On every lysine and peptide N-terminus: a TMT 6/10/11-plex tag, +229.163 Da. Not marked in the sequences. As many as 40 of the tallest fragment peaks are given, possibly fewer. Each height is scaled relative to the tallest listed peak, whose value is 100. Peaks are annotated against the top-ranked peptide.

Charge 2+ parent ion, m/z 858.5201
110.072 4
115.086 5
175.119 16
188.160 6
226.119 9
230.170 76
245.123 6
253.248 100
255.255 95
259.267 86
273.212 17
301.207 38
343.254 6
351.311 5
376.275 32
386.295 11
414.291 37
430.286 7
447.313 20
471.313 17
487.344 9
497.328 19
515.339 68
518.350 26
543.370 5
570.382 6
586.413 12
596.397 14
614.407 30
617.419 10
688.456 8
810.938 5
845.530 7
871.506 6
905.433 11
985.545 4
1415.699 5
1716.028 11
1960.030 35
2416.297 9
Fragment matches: [(376.28, "y1+"), (845.53, "y6+"), (343.25, "b1+"), (430.29, "b2+"), (543.37, "b3+"), (871.51, "b6+"), (985.55, "b8+"), (1716.03, "prec+"), (230.17, "tag ion")]
Top candidate: LSLVNDGGIIEK
Conf.: 90%
Modifications: only the fixed ones | Elemental formula: C71[13C]8H136N16[15N]2O23 | Precursor mass error: +1.3 ppm | Intensity explained: 17% | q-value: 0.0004 | Observed mass: 1715.026 Da | Residues whose order the peaks leave open: V4-D6, I9-E11

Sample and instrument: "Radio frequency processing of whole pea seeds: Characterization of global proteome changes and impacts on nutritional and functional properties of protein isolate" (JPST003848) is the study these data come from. organism=Lathyrus oleraceus subsp. oleraceus. Recorded for this sample: material: seed protein isolate. Protease for the digest: trypsin. Run on Q Exactive.